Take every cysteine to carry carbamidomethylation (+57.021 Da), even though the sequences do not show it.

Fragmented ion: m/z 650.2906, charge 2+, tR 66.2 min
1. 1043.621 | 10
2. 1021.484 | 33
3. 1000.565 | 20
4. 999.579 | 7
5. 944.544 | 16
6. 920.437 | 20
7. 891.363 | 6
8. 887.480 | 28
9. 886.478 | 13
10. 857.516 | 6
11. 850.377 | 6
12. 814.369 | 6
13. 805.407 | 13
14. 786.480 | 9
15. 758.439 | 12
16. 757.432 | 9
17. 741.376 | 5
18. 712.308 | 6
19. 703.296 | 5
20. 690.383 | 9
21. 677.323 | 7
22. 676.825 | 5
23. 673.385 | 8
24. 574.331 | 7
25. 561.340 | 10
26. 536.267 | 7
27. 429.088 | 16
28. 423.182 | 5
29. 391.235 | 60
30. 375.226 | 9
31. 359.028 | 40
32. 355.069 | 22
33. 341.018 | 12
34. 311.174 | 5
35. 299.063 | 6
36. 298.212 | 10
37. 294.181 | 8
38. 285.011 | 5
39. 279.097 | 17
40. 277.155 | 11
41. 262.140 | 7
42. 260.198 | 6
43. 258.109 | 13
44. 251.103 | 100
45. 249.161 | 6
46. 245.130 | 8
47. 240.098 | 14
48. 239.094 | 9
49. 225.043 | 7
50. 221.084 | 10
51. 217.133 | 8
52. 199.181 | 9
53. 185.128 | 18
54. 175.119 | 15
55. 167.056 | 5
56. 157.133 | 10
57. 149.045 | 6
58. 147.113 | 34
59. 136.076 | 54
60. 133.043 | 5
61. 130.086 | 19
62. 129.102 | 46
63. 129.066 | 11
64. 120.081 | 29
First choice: DYTDDEGLPFK
Reliability: confident
Other contenders: n/a
Molecular formula: C58H82N12O22
Cleavages seen: 8 of 10
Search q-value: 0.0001
Organism: Dicentrarchus labrax
Residues whose order the peaks leave open: D1-Y2, G7-L8
Assignments:
| m/z | ion |
|---|---|
| 120.081 | F immonium |
| 129.102 | y1-H2O |
| 130.086 | y1-NH3 |
| 136.076 | Y immonium |
| 147.113 | y1 |
| 217.133 | internal PF-CO |
| 245.130 | internal PF |
| 251.103 | a2 |
| 277.155 | y2-NH3 |
| 279.097 | b2 |
| 294.181 | y2 |
| 391.235 | y3 |
| 561.340 | y5 |
| 690.383 | y6 |
| 805.407 | y7 |
| 920.437 | y8 |
| 1021.484 | y9 |

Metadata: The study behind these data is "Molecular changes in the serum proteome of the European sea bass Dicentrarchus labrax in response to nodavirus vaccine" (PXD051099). The sample material stems from Dicentrarchus labrax. The sample: material: blood serum. Digestion: trypsin. The data come from Orbitrap Exploris 480.